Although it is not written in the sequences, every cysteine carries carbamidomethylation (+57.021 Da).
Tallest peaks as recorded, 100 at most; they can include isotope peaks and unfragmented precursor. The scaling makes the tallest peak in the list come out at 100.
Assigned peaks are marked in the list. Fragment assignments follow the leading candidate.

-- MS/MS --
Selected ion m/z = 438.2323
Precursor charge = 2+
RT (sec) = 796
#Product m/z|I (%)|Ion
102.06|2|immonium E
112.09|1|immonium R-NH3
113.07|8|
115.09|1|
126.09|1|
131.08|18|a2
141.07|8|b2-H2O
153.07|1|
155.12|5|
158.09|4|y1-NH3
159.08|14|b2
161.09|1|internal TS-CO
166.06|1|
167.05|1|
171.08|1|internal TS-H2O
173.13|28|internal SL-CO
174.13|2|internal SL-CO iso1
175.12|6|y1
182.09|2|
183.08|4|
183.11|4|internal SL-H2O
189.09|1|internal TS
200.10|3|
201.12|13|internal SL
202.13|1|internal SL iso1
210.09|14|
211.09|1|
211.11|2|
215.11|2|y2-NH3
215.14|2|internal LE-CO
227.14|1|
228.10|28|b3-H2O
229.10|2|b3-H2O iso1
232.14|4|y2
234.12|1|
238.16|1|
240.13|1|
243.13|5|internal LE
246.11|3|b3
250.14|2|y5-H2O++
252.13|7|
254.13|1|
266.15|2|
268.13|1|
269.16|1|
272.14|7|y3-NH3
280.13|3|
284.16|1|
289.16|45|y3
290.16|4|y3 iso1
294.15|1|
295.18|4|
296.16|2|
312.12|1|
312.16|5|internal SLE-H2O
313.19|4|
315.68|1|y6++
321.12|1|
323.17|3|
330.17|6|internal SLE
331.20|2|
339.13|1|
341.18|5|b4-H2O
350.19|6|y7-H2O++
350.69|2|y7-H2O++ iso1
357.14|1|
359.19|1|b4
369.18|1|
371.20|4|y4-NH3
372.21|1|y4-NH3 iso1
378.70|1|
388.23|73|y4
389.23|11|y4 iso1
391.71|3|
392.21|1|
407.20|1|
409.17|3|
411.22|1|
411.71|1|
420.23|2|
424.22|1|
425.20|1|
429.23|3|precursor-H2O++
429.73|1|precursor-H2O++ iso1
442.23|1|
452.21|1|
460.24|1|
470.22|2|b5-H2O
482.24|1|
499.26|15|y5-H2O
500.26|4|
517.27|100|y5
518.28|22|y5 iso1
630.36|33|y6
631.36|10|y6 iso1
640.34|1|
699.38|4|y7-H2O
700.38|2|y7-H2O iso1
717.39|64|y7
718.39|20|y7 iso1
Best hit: GTSLEVGGR (confidence 99%)
Elemental formula: C35H62N12O14 | Theoretical neutral mass: 874.4508 Da | Mass error: -0.9 ppm | Matched intensity: 85% | From protein: Outer membrane protein U (ompU, P0C6Q6) | Residues: 40-48 | Precursor neutral mass: 874.450 Da | Order taken from the database: G1-T2

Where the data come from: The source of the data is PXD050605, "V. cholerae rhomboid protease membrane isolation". The sample is from Vibrio cholerae O1 biovar El Tor str. N16961. Sample conditions: strain: N16961; material: membrane fraction; fraction: gel band 10. Proteolytic enzyme: trypsin. The mass spectrometer was Orbitrap Fusion Lumos.